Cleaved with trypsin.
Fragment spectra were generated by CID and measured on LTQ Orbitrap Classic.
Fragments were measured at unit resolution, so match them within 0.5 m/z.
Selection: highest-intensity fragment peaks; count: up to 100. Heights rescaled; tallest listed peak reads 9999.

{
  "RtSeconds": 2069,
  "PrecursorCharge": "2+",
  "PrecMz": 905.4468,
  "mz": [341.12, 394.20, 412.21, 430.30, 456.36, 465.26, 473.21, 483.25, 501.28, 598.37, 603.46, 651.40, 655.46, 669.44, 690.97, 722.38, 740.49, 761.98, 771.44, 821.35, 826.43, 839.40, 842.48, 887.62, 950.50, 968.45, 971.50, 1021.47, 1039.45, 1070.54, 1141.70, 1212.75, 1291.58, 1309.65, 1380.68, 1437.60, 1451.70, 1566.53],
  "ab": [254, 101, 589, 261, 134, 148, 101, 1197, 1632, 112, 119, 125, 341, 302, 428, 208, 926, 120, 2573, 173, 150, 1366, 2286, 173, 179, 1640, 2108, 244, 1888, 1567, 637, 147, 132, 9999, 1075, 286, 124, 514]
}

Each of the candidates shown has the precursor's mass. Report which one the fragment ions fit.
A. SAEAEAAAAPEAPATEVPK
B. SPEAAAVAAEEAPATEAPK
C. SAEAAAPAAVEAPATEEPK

Option C. b and y ions matched to peaks: 4 for A, 2 for B and 24 for C.

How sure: very strong
Assigned peaks: b(4)-H2O 341.12, b(5)-H2O 412.21, b(5) 430.30, b(6)-H2O 483.25, b(6) 501.28, y(13)^2 655.46, b(8) 669.44, y(14)^2 690.97, b(9)-H2O 722.38, b(9) 740.49, y(7) 771.44, b(10) 839.40, y(8) 842.48, b(11)-H2O 950.50, b(11) 968.45, y(9) 971.50, b(12)-H2O 1021.47, b(12) 1039.45, y(10) 1070.54, y(11) 1141.70, y(13) 1309.65, y(14) 1380.68, b(16) 1437.60